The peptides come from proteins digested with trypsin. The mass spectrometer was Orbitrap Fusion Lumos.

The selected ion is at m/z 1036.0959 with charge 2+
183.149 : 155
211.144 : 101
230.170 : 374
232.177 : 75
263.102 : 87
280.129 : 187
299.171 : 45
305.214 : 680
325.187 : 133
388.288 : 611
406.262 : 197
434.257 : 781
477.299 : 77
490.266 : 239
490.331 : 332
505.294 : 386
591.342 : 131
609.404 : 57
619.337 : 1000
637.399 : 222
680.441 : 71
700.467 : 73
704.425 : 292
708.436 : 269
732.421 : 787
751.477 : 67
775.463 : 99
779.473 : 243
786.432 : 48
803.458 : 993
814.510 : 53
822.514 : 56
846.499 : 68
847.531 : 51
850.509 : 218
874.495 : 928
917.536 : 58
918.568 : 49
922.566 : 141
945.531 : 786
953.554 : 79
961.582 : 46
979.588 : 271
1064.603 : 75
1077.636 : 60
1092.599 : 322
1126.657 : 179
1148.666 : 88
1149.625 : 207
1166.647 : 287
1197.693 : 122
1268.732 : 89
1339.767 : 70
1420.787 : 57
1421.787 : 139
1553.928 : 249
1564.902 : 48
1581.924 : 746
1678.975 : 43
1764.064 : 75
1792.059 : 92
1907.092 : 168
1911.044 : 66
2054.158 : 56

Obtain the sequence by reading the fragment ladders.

Precursor (2+) at m/z 1036.0959: neutral mass 2070.177 Da.

y series read C-terminus first; origin at water plus a proton (19.018):
y2 280.129: +261.111 = possibly F + N (order not shown)
y4 490.266: +210.137 = possibly L/I + P (order not shown)
y5 922.566: +432.300 = K(+304.21)
y6 979.588: +57.022 = G
y7 1126.657: +147.069 = F
y8 1197.693: +71.036 = A
y9 1268.732: +71.039 = A
y10 1339.767: +71.035 = A
Delta (MH+ - last y): 731.42 = a stretch that the mass alone does not identify

The b ions, taken from the N-terminus, build up from a proton (1.007):
b1 434.257: +433.250 = E with the terminal +304.21
b2 505.294: +71.037 = A
b3 619.337: +114.043 = N
b4 732.421: +113.084 = L/I
b5 803.458: +71.037 = A
b6 874.495: +71.037 = A
b7 945.531: +71.036 = A
b8 1092.599: +147.068 = F
b9 1149.625: +57.026 = G
b10 1581.924: +432.299 = K(+304.21)
b11 1678.975: +97.051 = P
b12 1792.059: +113.084 = L/I
Last b ion to MH+ minus water: 261.11 = possibly F + N (order not shown)

Sequence with mass gaps: [TMTpro]-EANLAAAFGK[TMTpro]PL[261.111 Da]. Read L as L or I.

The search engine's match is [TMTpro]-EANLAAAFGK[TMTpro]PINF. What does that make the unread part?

Gap 261.111 -> NF (261.111)
The whole peptide comes to 2070.176 Da, against 2070.177 measured.

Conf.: confident, 99%
Ions assigned: 183.149 internal PI-CO | 211.144 internal PI | 263.102 y2-NH3 | 280.129 y2 | 299.171 internal ANL | 305.214 tag ion | 325.187 internal PIN | 406.262 a1 | 434.257 b1 | 477.299 a2 | 490.266 y4 | 490.331 internal GK[TMTpro] | 505.294 b2 | 591.342 a3 | 619.337 b3 | 637.399 internal FGK[TMTpro] | 700.467 internal GK[TMTpro]PI | 704.425 a4 | 708.436 internal AFGK[TMTpro] | 732.421 b4 | 775.463 a5 | 786.432 b5-NH3 | 803.458 b5 | 846.499 a6 | 874.495 b6 | 917.536 a7 | 922.566 y5 | 945.531 b7 | 953.554 b13++ | 979.588 y6 | 1064.603 a8 | 1092.599 b8 | 1126.657 y7 | 1149.625 b9 | 1197.693 y8 | 1268.732 y9 | 1339.767 y10 | 1553.928 a10 | 1564.902 b10-NH3 | 1581.924 b10 | 1678.975 b11 | 1764.064 a12 | 1792.059 b12